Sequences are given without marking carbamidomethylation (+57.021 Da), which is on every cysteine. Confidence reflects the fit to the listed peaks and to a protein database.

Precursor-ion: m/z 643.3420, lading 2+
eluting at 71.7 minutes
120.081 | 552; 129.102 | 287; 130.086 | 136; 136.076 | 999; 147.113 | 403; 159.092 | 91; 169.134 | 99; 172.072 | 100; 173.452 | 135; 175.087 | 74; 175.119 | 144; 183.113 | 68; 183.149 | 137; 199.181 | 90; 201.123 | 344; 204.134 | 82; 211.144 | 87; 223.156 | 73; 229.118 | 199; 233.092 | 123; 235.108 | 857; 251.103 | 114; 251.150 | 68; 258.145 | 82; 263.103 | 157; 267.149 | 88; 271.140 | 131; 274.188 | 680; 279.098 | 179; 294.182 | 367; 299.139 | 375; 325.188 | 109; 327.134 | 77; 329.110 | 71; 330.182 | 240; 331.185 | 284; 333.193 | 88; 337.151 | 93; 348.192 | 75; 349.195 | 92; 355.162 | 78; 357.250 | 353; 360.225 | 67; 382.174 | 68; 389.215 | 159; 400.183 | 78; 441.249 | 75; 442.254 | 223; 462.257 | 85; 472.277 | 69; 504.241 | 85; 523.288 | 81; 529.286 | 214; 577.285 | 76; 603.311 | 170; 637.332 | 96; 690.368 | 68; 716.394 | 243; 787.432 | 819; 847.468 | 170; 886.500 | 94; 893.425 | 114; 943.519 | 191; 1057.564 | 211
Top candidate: VENGVALVDDVR (confidence 0.99)
Modified residues: none; Molecular formula: C54H92N16O20; Monoisotopic mass: 1284.6674 Da; Precursor error: +1.6 ppm; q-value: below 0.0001; Protein match: DNA-directed RNA polymerase subunit beta (rpoB, Q8RHI6); Position in protein: 552-563
Identified fragments:
  175.119 y1
  201.123 a2
  229.118 b2
  271.140 internal NGV
  274.188 y2
  382.174 b4-H2O
  389.215 y3
  400.183 b4
  504.241 y4
  529.286 y10²⁺
  603.311 y5
  716.394 y6
  787.432 y7
  886.500 y8
  943.519 y9
  1057.564 y10

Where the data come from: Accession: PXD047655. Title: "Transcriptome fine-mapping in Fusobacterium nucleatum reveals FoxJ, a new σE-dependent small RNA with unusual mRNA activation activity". Sample source (organism): Fusobacterium nucleatum subsp. nucleatum ATCC 23726. Conditions of this sample: strain: ATCC 23726; material: cells; genome: NZ_CP028109.1. The protease here was trypsin. The mass spectrometer used was Orbitrap Fusion, with HCD as the fragmentation method.